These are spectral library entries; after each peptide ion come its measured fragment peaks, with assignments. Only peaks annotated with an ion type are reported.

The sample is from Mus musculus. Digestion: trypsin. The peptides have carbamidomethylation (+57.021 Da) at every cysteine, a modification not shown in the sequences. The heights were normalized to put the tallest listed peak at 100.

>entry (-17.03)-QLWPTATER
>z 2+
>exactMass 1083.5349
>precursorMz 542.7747
159.091; 94 "imm W"
175.119; 19 "y1"
337.676; 43 "y6++"
405.209; 11 "y3"
411.201; 10 "b3"
476.244; 28 "y4"
577.294; 37 "y5"
656.339; 8 "y6-H2O"
674.346; 100 "y6"
Certainty: 0.99

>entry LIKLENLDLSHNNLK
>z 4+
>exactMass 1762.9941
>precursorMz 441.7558
102.055; 5 "imm E"
110.072; 16 "imm H"
129.102; 100 "y1-H2O"
130.086; 13 "y1-NH3"
147.113; 17 "y1"
173.128; 6 "int(LS-CO)"
199.180; 27 "a2"
201.123; 18 "int(LS)"
215.139; 9 "int(LE-CO)"
227.175; 5 "b2"
229.117; 8 "int(LD)"
242.185; 11 "y2-H2O"
243.135; 8 "int(LE)"
260.196; 5 "y2"
313.173; 10 "y5++"
356.689; 14 "y6++"
357.177; 9 "int(LEN)"
413.232; 11 "y7++"
470.744; 10 "y8++"
488.282; 10 "y4"
513.284; 10 "y13+++"
527.288; 5 "y9++"
584.305; 5 "y10++"
597.398; 4 "b5"
625.341; 14 "y5"
639.825; 8 "y11-H2O++"
640.326; 8 "y11-NH3++"
648.832; 5 "y11++"
696.366; 9 "y12-H2O++"
696.857; 8 "y12-NH3++"
705.371; 12 "y12++"
705.876; 13 "y12++ isotope"
711.442; 5 "b6"
712.370; 22 "y6"
769.415; 5 "y13++"
825.456; 9 "y7"
940.486; 16 "y8"
Certainty: 0.99

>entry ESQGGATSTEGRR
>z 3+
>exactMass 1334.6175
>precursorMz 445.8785
101.072; 19 "imm Q"
102.055; 8 "a1"
175.119; 21 "y1"
189.086; 7 "a2"
194.623; 5 "y3++"
199.071; 12 "b2-H2O"
353.188; 11 "y6++"
403.709; 24 "y7++"
439.227; 10 "y8++"
467.739; 36 "y9++"
487.240; 7 "y10-H2O++"
496.249; 100 "y10++"
551.764; 50 "y11-NH3++"
560.281; 17 "y11++"
603.794; 7 "y12++"
688.334; 8 "y6-NH3"
Certainty: 0.99

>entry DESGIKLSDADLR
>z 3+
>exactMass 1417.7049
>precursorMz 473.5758
102.055; 14 "imm E"
158.092; 4 "y1-NH3"
173.128; 9 "int(LS-CO)"
175.119; 24 "y1"
183.113; 4 "int(LS-H2O)"
201.123; 13 "int(LS)"
217.082; 82 "a2"
229.118; 6 "int(DL)"
242.186; 7 "int(IK)"
245.076; 34 "b2"
258.145; 4 "int(SGI)"
271.176; 4 "y2-NH3"
288.203; 100 "y2"
371.118; 3 "b4-H2O"
389.129; 3 "b4"
403.230; 11 "y3"
459.255; 17 "y8++"
544.307; 6 "y10++"
587.824; 24 "y11++"
589.293; 13 "y5"
630.305; 7 "b6"
676.325; 46 "y6"
771.397; 3 "y7-H2O"
789.409; 49 "y7"
917.504; 16 "y8"
Certainty: 0.99

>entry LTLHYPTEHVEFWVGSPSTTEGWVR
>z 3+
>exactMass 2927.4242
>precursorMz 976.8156
110.072; 32 "imm H"
120.081; 7 "imm F"
136.076; 7 "imm Y"
159.091; 16 "imm W"
175.119; 10 "y1"
215.139; 4 "b2"
251.150; 4 "int(LH)"
301.128; 5 "int(HY)"
437.285; 9 "a4"
465.281; 15 "b4"
516.758; 8 "y9++"
517.287; 12 "y4"
546.776; 33 "b9++"
596.311; 18 "b10++"
600.353; 8 "a5"
628.349; 23 "b5"
651.827; 5 "b11-H2O++"
660.832; 61 "b11++"
693.318; 7 "int(PTEHVE)"
725.360; 4 "b12-H2O++"
734.366; 49 "b12++"
747.378; 5 "y6"
827.406; 15 "b13++"
848.419; 6 "y7"
876.939; 9 "b14++"
905.450; 5 "b15++"
935.461; 8 "y8"
955.483; 11 "b8"
970.819; 4 "prec-H2O+++"
1032.509; 57 "y9"
1092.543; 8 "b9"
1119.541; 19 "y10"
1151.057; 6 "y20++"
1158.553; 5 "y11-H2O"
1176.563; 100 "y11"
1191.622; 5 "b10"
1232.591; 4 "y21++"
1275.632; 38 "y12"
1320.667; 4 "b11"
1461.708; 18 "y13"
1467.723; 5 "b12"
1608.787; 10 "y14"
Certainty: 0.99

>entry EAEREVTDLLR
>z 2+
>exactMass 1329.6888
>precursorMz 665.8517
102.055; 11 "a1"
112.087; 6 "imm R-NH3"
158.092; 8 "y1-NH3"
173.092; 16 "a2"
175.119; 72 "y1"
183.076; 6 "b2-H2O"
201.086; 6 "b2"
201.122; 7 "int(VT)"
271.175; 8 "y2-NH3"
288.203; 6 "y2"
401.286; 74 "y3"
501.289; 24 "y8++"
516.318; 6 "y4"
601.331; 30 "y10++"
617.363; 14 "y5"
656.846; 100 "prec-H2O++"
716.431; 13 "y6"
845.474; 14 "y7"
930.414; 72 "b8"
984.553; 6 "y8-NH3"
1043.498; 20 "b9"
1128.585; 9 "a10"
1156.585; 18 "b10"
Certainty: 0.99